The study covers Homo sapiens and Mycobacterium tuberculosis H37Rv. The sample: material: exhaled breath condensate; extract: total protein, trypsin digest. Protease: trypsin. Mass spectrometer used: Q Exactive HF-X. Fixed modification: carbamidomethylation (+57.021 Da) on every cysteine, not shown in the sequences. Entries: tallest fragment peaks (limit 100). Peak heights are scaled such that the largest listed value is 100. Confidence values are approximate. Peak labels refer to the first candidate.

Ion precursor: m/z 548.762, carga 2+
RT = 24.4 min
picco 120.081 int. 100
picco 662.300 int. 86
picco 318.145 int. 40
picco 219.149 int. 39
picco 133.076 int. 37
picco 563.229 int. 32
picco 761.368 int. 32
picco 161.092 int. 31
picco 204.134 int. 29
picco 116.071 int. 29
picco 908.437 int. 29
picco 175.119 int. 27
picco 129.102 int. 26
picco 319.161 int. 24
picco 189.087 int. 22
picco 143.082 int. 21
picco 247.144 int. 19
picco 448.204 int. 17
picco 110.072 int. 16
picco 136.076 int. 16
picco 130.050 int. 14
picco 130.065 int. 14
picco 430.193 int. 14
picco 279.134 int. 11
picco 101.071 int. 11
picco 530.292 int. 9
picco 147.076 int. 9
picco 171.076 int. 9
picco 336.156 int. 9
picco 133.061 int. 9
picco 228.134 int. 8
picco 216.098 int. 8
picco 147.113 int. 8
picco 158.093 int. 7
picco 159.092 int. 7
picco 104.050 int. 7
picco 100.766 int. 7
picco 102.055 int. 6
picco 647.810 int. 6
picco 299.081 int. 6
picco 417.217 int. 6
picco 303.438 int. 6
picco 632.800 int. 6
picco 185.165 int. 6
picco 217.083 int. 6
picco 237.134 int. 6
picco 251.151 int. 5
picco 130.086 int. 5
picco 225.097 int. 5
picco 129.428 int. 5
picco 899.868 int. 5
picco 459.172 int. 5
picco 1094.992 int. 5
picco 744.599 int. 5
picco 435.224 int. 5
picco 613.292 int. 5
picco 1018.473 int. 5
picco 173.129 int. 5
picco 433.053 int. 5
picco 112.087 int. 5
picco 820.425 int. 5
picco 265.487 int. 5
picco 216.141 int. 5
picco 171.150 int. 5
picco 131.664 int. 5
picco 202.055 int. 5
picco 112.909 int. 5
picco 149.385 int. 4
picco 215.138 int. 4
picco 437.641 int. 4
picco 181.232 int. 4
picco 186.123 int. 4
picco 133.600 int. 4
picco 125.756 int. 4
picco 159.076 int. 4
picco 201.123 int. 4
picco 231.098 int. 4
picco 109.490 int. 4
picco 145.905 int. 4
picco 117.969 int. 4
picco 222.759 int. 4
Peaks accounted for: 102.055 -> E immonium, 120.081 -> F immonium, 129.102 -> y1-H2O, 130.086 -> y1-NH3, 147.113 -> y1, 161.092 -> a2, 171.076 -> b2-H2O, 186.123 -> y2-H2O, 189.087 -> b2, 204.134 -> y2, 219.149 -> FV-CO internal, 247.144 -> FV internal, 318.145 -> b3-H2O, 319.161 -> y3, 336.156 -> b3, 417.217 -> b4-H2O, 430.193 -> y4-H2O, 435.224 -> b4, 448.204 -> y4, 459.172 -> VDED internal, 563.229 -> y5, 662.300 -> y6, 761.368 -> y7, 908.437 -> y8
Putative IDs: {"STFVVDEDGK": "99%"}
Mods: none | Calculated monoisotopic mass: 1095.5084 Da | Share of listed intensity explained: 57% | Bond coverage: 8 of 9 | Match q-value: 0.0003 | From protein: Putative peroxiredoxin Rv2521 (bcp, P9WIE1) | Neutral mass: 1095.509 Da | Order not shown by the fragments: S1-T2